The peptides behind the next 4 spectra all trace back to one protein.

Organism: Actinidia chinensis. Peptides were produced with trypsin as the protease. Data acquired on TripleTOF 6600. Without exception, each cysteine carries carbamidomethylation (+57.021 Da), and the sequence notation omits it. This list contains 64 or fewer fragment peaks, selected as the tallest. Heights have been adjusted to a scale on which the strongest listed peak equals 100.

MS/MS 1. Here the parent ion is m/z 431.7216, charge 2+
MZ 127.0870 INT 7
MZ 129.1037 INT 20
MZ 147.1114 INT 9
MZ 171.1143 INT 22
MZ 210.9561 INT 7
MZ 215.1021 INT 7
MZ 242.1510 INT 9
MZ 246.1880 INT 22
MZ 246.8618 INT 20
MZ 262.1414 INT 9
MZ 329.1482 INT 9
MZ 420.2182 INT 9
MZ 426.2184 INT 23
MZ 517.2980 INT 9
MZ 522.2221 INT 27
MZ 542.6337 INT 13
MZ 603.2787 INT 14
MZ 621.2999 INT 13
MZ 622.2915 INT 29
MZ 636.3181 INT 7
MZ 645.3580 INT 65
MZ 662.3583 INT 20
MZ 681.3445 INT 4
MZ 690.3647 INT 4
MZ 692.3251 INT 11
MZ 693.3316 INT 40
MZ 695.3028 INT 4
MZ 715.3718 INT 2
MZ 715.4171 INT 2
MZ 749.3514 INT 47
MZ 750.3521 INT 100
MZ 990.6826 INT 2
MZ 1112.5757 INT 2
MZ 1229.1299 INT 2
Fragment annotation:
147.1114	y(1)+ +K
262.1414	y(2)+ +D
522.2221	y(4)+ +ME
621.2999	y(5)+ +V
692.3251	y(6)+ +A
749.3514	y(7)+ +G
171.1143	b(2)+ +LG
242.1510	b(3)+ +A
129.1037	y(1)-H2O+
603.2787	y(5)-H2O+
Top hit: LGAVMEDK, 0.99

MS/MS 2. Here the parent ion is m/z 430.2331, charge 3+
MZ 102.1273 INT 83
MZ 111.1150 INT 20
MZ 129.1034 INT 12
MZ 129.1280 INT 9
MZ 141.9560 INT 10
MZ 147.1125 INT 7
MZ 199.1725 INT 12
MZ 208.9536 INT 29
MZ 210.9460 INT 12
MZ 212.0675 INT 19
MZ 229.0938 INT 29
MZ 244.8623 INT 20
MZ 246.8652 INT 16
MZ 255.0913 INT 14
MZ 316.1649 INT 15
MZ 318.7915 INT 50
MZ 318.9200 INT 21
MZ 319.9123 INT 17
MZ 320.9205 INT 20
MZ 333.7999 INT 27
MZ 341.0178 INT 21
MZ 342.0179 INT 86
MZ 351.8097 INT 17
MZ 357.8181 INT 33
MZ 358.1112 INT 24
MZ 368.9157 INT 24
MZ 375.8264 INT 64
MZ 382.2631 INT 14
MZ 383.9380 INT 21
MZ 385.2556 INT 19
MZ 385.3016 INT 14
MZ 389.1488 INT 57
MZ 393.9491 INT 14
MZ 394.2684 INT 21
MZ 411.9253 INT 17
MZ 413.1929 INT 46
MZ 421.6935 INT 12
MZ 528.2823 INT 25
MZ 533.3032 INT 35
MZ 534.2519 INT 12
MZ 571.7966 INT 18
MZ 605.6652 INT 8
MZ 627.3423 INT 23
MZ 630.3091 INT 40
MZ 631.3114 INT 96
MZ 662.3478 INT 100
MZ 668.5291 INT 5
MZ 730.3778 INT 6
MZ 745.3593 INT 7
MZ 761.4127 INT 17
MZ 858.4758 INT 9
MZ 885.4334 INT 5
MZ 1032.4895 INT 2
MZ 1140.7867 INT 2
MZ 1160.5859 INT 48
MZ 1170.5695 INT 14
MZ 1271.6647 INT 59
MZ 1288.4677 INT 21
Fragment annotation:
147.1125	y(1)+ +K
533.3032	y(4)+ +ETR
662.3478	y(5)+ +E
761.4127	y(6)+ +V
858.4758	y(7)+ +P
1160.5859	y(10)+ +TNS
528.2823	b(5)+
627.3423	b(6)+ +V
885.4334	b(8)+ +EE
571.7966	b(10)++ +TR
129.1034	y(1)-H2O+
Top hit: KTNSPVEETRK, 0.99

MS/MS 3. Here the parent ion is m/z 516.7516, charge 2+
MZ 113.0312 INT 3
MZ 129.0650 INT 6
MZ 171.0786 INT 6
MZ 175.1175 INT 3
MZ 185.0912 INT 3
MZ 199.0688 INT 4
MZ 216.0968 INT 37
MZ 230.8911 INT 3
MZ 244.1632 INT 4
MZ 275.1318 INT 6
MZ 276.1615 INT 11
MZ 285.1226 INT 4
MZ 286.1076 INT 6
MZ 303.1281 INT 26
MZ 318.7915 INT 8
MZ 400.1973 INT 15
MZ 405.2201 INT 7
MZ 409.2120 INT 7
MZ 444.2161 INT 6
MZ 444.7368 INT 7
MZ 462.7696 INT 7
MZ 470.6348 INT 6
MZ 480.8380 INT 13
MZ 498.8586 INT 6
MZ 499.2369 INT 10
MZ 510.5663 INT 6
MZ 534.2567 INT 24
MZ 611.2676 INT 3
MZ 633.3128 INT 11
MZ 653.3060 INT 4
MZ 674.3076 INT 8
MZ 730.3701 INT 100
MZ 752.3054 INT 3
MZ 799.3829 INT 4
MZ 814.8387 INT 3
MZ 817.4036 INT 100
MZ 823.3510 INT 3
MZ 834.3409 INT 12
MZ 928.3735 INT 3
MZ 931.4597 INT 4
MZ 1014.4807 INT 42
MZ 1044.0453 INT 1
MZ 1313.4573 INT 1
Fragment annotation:
175.1175	y(1)+ +R
276.1615	y(2)+ +T
534.2567	y(4)+ +EE
633.3128	y(5)+ +V
730.3701	y(6)+ +P
817.4036	y(7)+ +S
409.2120	y(7)++
931.4597	y(8)+ +N
216.0968	b(2)+ +TN
303.1281	b(3)+ +S
799.3829	y(7)-H2O+
400.1973	y(7)-H2O++
199.0688	b(2)-NH3+
285.1226	b(3)-H2O+
286.1076	b(3)-NH3+
611.2676	b(6)-NH3+
275.1318	a(3)+
185.0912	int(SP)
Top hit: TNSPVEETR, 0.99

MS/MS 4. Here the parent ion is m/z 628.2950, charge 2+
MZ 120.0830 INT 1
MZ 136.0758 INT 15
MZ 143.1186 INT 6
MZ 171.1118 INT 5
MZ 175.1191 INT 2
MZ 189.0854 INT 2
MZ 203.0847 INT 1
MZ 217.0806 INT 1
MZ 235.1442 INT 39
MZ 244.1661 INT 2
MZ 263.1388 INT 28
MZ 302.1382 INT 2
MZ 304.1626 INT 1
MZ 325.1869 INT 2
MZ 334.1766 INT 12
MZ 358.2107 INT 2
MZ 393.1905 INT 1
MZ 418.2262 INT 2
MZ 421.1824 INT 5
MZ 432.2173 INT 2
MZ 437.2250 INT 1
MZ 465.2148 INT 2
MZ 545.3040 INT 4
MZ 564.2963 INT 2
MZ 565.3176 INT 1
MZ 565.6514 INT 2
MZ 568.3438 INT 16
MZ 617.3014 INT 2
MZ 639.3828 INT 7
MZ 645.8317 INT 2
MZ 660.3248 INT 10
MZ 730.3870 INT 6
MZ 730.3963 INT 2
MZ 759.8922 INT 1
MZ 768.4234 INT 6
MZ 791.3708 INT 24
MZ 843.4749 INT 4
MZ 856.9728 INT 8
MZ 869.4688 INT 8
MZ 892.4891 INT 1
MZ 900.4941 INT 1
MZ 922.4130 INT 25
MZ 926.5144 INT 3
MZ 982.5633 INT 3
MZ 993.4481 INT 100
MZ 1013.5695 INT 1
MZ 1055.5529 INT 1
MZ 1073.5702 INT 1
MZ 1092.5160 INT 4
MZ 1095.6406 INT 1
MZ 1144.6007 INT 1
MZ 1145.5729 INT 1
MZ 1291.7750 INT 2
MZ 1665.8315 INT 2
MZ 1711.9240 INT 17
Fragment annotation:
175.1191	y(1)+ +R
304.1626	y(2)+ +E
432.2173	y(3)+ +Q
545.3040	y(4)+ +L
660.3248	y(5)+ +D
791.3708	y(6)+ +M
922.4130	y(7)+ +M
993.4481	y(8)+ +A
1092.5160	y(9)+ +V
263.1388	b(2)+ +YV
334.1766	b(3)+ +A
465.2148	b(4)+ +M
235.1442	a(2)+
143.1186	int(VA-CO)
171.1118	int(VA)
203.0847	int(AM)
136.0758	Imm-Y
Top hit: YVAMMDLQER, 0.99

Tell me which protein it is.
Malic enzyme (CEY00_Acc28624, A0A2R6PHC2).

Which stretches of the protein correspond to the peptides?
LGAVMEDK (33-40), YVAMMDLQER (129-138), KTNSPVEETRK (377-387), TNSPVEETR (378-386).

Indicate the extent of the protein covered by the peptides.
The peptides include 29 of the 611 residues of the protein (5%).